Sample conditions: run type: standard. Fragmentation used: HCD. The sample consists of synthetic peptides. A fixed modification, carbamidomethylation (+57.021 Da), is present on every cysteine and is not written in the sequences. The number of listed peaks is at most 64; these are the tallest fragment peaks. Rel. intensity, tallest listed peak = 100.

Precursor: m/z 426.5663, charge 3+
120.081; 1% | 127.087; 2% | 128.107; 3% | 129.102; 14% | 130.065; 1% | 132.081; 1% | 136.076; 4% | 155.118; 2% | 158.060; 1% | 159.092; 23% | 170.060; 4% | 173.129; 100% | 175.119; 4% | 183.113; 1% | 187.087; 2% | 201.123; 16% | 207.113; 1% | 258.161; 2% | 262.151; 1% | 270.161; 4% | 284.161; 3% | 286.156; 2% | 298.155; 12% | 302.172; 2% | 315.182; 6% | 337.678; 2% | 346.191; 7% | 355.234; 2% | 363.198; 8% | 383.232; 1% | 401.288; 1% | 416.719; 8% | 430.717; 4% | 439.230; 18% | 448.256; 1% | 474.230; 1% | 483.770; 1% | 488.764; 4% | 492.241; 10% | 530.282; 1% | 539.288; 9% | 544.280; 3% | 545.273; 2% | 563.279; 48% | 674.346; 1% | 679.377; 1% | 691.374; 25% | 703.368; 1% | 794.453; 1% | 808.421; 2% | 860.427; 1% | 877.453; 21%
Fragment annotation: y1 175.12, y2 262.15, y3 363.20, y4 492.24, y5 563.28, y6 691.37, y6^2 346.19, y7 877.45, y7^2 439.23, y8^2 488.76, y9^2 539.29, b2 201.12, b3 302.17, y4-H2O 474.23, y5-H2O 545.27, y6-NH3 674.35, y6-NH3^2 337.68, y7-NH3 860.43, y7-NH3^2 430.72, y9-H2O^2 530.28, b2-H2O 183.11, b3-H2O 284.16, b4-H2O 383.23, a2 173.13, internal-VW-CO 258.16, internal-VW 286.16, internal-WK 315.18, Imm-W 159.09
Rank 1: SLTVWKAETSR, 99%
Molecular formula: C56H92N16O18
Calculated monoisotopic mass: 1276.6776 Da
Mass error: -0.4 ppm
Bond coverage: 9 of 10
Residues the ladder does not order: S1-L2